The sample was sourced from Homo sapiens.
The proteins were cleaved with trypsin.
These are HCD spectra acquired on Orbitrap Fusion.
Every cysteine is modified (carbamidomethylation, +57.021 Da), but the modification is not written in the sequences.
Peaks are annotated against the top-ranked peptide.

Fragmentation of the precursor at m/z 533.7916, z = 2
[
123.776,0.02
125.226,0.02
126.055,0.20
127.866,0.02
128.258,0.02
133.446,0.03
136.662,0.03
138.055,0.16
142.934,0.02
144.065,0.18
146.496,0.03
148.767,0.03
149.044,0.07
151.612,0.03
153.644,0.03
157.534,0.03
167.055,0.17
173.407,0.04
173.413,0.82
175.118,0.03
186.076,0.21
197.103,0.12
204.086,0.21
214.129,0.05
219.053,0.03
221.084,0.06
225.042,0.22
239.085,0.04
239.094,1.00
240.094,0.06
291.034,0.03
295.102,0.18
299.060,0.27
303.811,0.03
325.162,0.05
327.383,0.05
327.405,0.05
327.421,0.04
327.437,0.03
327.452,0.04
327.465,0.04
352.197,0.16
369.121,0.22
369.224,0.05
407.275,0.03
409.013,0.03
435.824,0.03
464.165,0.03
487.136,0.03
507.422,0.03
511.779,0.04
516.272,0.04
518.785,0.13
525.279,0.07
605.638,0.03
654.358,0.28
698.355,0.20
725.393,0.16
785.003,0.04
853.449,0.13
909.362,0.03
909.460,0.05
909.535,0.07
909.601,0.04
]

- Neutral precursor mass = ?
  The neutral mass is 1065.569 Da, from (m/z − 1.00728) × 2.

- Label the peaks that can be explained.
  y1	175.118
y3	369.224
y6	654.358
y7	725.393
y8	853.449
b2	214.129
b7	698.355
y3-NH3	352.197
b2-NH3	197.103
b3-NH3	325.162
parent-NH3++	525.279

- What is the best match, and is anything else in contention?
  GRQAPTSPPR
Estimated probability: 99%